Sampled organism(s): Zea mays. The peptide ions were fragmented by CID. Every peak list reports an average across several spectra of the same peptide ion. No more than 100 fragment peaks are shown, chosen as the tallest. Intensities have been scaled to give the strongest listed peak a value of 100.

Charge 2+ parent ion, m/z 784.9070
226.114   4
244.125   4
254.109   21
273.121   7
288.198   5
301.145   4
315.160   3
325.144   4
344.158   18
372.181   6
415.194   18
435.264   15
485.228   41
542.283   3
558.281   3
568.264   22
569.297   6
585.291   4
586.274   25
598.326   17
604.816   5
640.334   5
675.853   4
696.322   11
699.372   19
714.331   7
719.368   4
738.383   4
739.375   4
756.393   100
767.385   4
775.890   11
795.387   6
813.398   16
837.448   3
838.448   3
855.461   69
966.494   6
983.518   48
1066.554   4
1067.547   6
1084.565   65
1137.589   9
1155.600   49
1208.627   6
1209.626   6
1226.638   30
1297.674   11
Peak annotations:
  288.198 y2
  435.264 y3
  598.326 y4
  699.372 y5
  756.393 y6
  855.461 y7
  983.518 y8
  1084.565 y9
  1155.600 y10
  1226.638 y11
  1297.674 y12
  485.228 b6
  586.274 b7
  714.331 b8
  813.398 b9
  738.383 y6-H2O
  837.448 y7-H2O
  966.494 y8-NH3
  1066.554 y9-H2O
  1137.589 y10-H2O
  569.297 y10-H2O++
  1208.627 y11-H2O
  604.816 y11-H2O++
  640.334 y12-H2O++
  675.853 y13-H2O++
  719.368 y14-H2O++
  254.109 b3-H2O
  325.144 b4-H2O
  568.264 b7-H2O
  696.322 b8-H2O
  795.387 b9-H2O
  244.125 a3
  558.281 a7
  775.890 prec-H2O++
  301.145 int ATQ
  315.160 int AAAT
  372.181 int AATQ
  739.375 y6-H2O isotope
  1209.626 y11-H2O isotope
First choice: (+42.01)-ASAAAATQVGTYFLR, probability 0.99
Share of listed intensity explained: 91%
Bonds covered: 11 of 14
Stretches of unproven order: A1-A3, L14-R15